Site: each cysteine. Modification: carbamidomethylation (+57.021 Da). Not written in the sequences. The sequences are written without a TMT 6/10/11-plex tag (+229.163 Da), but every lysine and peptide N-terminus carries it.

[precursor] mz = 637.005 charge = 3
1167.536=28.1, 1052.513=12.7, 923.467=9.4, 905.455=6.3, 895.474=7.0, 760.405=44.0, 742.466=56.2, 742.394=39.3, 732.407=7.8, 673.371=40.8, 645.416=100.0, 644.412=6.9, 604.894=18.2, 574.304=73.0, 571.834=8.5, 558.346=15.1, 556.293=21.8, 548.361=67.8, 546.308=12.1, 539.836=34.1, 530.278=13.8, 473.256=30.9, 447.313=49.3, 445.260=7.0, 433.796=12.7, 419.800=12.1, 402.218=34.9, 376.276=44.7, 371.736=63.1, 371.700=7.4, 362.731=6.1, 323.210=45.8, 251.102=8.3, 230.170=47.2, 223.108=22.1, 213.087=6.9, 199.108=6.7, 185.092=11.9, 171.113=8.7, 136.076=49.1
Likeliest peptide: GDATVSYEDPPTAK [secure]
Modified residues: only the fixed ones | Formula: C78[13C]8H135N17[15N]2O29 | Calculated mass: 1907.9882 Da | Intensity explained: 88% | Bond coverage: 12 of 13 | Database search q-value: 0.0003 | Protein match: RNA-binding protein EWS (EWSR1, Q01844) | Residues: 411-424 | Taxon: Homo sapiens | Neutral mass: 1907.993 Da
Peaks accounted for: [(645.416, "y4"), (574.304, "b4"), (548.361, "y3"), (371.736, "y5 2+"), (742.466, "y5"), (447.313, "y2"), (136.076, "Y immonium"), (230.170, "whole tag"), (323.210, "y4 2+"), (376.276, "y1"), (760.405, "b6"), (673.371, "b5"), (742.394, "b6-H2O"), (402.218, "b2"), (473.256, "b3"), (1167.536, "b9"), (223.108, "internal-SY-CO"), (556.293, "b4-H2O"), (1052.513, "b8"), (546.308, "a4"), (185.092, "internal-DP-CO"), (923.467, "b7"), (171.113, "internal-PT-CO"), (251.102, "internal-SY"), (732.407, "a6"), (895.474, "a7"), (445.260, "a3"), (213.087, "internal-DP"), (199.108, "internal-PT"), (905.455, "b7-H2O"), (362.731, "y5-H2O 2+")]

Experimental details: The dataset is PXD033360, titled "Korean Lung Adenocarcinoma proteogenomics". Taxon: Homo sapiens. The proteins had been digested by trypsin. Instrument: Q Exactive (fragmentation by HCD).